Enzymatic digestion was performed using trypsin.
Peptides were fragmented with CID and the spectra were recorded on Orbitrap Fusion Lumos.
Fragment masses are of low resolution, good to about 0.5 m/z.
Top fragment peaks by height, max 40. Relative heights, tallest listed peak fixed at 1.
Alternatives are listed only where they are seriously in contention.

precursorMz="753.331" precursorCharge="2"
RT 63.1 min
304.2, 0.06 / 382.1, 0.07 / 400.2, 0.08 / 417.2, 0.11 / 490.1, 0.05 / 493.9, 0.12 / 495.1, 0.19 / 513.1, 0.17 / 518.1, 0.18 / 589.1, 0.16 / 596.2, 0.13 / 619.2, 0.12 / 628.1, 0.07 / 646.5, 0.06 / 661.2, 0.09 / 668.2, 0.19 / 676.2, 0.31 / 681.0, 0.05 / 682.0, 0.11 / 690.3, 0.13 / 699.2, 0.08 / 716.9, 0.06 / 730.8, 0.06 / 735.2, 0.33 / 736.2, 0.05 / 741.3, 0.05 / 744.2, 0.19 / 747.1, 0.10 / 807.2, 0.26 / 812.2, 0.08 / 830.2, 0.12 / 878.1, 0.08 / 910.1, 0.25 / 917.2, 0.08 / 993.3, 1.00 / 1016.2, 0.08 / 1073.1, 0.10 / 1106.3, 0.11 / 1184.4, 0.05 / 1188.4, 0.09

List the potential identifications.
GLFDYYGAEDAER, almost certain

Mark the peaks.
304.2 [y2], 490.1 [y4], 596.2 [b5], 619.2 [y5], 668.2 [y11²⁺], 690.3 [y6], 741.3 [b6-H2O], 744.2 [precursor-H2O²⁺], 747.1 [y7], 910.1 [y8], 1016.2 [b9], 1184.4 [b11-H2O], 1188.4 [y10]

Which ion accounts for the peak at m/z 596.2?
The ion at m/z 596.2 is b5, corresponding to the first 5 residues (GLFDY), charge 1+.

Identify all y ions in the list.
y2, y4, y5, y6, y7, y8, y10 and y11.

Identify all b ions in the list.
b5 and b9.